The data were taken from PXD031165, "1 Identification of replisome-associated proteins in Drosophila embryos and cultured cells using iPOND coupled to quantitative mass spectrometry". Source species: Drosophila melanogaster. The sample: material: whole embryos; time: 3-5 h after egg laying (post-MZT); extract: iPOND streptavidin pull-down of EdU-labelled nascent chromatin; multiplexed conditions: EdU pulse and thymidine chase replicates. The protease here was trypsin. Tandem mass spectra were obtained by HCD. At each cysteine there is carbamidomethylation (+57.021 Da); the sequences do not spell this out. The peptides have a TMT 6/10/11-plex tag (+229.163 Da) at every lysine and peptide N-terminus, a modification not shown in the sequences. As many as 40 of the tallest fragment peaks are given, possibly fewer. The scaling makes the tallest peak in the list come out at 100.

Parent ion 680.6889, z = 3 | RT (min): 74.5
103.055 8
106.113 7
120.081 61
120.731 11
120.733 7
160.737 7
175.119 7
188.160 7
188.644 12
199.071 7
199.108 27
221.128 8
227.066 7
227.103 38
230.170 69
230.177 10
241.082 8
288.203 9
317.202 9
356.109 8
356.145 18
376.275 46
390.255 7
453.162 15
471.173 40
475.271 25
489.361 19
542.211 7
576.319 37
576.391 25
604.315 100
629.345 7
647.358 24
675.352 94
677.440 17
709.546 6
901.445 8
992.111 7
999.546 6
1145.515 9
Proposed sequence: STGEAPEEDAFTSLK [very strong]
Modifications: only the fixed ones; Chemical formula: C83[13C]8H144N18[15N]2O32; Precursor mass error: -0.8 ppm; Bond coverage: 10 of 14; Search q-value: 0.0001; Observed mass: 2039.045 Da; Residues whose order the peaks leave open: T2-G3, P6-E7, E8-D9, A10-F11
Peak annotations: [(120.08, "immonium F"), (188.64, "y1++"), (199.11, "internal-PE-CO"), (227.10, "internal-PE"), (230.17, "intact tag"), (317.20, "b1"), (356.15, "internal-PEE"), (376.28, "y1"), (390.26, "a2"), (471.17, "internal-PEED"), (475.27, "b3"), (489.36, "y2"), (542.21, "internal-PEEDA"), (576.32, "a4"), (576.39, "y3"), (604.32, "b4"), (647.36, "a5"), (675.35, "b5"), (677.44, "y4"), (901.45, "b7"), (1145.52, "b9")]